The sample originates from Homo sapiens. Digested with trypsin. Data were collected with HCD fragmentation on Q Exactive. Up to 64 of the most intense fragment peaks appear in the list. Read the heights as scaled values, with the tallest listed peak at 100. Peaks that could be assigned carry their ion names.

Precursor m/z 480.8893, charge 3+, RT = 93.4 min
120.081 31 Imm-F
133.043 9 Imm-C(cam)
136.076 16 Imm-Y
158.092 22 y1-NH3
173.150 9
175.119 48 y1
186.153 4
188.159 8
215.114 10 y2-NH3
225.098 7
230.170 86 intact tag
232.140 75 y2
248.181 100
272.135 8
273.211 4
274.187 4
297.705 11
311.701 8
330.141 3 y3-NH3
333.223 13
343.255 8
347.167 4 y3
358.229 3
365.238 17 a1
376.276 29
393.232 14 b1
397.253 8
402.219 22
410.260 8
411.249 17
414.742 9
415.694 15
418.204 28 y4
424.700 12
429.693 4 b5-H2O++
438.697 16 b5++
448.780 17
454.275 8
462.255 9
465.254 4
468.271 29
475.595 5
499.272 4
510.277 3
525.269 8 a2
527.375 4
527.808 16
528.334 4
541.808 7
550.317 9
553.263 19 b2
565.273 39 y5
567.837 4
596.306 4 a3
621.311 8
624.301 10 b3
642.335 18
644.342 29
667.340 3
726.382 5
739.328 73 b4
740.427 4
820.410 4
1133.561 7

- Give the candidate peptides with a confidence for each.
  - [+229.1629]-YC[+57.0215]ADHFADGR, 99%

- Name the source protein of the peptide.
  Neurogenic locus notch homolog protein 3 (NOTCH3, Q9UM47), residues 1474 to 1483.

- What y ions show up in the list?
  y1, y2, y3, y4 and y5.

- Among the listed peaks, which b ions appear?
  b1, b2, b3, b4 and b5.

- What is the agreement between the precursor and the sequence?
  With a calculated m/z of 480.8891, the error comes to +0.4 ppm.